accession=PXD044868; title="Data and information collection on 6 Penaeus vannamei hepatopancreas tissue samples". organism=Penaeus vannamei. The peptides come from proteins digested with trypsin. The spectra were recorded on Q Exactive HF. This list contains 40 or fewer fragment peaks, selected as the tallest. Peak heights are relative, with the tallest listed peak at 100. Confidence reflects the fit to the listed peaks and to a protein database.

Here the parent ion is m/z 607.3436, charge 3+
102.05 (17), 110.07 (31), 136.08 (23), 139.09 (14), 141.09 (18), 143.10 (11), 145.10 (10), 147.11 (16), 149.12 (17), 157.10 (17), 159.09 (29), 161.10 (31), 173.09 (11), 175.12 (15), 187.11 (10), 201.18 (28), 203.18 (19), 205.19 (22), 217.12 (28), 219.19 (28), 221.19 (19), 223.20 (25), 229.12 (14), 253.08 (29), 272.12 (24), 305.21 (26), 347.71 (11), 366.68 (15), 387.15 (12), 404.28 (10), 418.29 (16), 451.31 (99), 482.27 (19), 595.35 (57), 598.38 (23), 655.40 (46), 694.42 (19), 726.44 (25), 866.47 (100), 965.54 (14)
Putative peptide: REPVIVGDVEAGFK(+304.21)
Certainty: 99%
Modified residues: an iTRAQ 8-plex tag on K14; Elemental formula: C75[13C]7H134N21[15N]O24; Calculated mass: 1819.0147 Da; Error: -3.1 ppm; Explained intensity: 49%; Bonds covered: 9 of 13; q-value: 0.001; Protein: Xanthine dehydrogenase (C7M84_013571, A0A3R7NW33); Position in protein: 665-678; Taxon: Penaeus vannamei
Assigned peaks: 102.05 is imm. E | 157.10 is int VG | 229.12 is int VE | 272.12 is int VGD | 347.71 is b6++ | 451.31 is y1+ | 482.27 is b4+ | 595.35 is b5+ | 598.38 is y2+ | 655.40 is y3+ | 694.42 is b6+ | 726.44 is y4+ | 866.47 is b8+ | 965.54 is b9+